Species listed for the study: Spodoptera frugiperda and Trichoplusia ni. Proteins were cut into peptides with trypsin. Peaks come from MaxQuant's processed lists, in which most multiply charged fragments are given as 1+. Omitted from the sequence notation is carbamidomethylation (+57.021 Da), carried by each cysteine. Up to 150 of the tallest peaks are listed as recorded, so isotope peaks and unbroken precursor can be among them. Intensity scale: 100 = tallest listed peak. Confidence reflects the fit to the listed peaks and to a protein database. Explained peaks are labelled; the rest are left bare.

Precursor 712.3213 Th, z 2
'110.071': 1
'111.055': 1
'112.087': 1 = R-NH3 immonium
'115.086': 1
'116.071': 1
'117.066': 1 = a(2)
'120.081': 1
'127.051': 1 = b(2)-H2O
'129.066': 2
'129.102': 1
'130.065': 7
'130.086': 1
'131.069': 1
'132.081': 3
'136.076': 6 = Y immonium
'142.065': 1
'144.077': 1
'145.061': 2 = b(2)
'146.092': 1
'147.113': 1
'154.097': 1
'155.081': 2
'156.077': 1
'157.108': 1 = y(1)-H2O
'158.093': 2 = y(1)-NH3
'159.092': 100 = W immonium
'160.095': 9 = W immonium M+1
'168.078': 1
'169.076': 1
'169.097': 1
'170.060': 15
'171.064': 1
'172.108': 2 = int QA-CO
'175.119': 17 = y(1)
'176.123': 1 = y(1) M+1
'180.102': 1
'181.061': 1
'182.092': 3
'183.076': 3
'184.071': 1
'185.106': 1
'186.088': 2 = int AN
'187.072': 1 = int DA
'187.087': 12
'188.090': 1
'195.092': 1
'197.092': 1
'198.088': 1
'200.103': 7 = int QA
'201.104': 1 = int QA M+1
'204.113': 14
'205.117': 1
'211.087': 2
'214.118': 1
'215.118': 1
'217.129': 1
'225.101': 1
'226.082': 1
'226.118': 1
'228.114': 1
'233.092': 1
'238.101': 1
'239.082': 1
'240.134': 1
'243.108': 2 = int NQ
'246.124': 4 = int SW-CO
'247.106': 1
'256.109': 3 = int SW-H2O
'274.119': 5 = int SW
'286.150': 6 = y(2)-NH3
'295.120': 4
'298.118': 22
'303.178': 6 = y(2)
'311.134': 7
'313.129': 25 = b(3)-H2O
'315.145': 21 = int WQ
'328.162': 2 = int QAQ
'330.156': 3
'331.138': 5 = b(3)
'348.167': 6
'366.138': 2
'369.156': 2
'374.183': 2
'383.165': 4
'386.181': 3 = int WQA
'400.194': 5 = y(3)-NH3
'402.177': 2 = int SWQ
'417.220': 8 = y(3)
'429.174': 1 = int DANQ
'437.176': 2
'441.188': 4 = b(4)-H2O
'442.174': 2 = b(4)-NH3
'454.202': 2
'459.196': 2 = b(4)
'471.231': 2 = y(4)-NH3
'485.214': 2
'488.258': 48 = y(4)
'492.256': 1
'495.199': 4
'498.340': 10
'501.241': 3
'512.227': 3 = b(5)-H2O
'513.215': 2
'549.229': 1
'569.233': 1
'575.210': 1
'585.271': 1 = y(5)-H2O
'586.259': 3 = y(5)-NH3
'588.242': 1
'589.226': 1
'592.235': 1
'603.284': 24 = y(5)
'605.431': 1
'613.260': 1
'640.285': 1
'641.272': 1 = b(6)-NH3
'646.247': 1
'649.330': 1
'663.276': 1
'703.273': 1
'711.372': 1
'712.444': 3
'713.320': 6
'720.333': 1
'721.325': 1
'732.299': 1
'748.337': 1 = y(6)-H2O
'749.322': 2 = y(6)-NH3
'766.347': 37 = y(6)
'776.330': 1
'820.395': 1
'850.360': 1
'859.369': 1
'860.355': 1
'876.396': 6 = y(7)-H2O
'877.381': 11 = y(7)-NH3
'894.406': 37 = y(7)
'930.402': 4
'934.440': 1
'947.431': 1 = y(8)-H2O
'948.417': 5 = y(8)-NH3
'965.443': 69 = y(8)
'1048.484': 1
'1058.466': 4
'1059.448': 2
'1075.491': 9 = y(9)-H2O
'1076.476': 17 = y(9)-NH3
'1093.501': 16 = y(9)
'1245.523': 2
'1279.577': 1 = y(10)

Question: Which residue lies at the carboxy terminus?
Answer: Arginine (R)

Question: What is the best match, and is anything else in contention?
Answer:
1) GSWQAQYDANQR | 99%

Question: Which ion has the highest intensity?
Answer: Peak m/z 159.092 -> W immonium: the immonium ion of tryptophan.

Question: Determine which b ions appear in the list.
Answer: b2, b3 and b4.

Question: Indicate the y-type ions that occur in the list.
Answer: y1, y2, y3, y4, y5, y6, y7, y8, y9 and y10.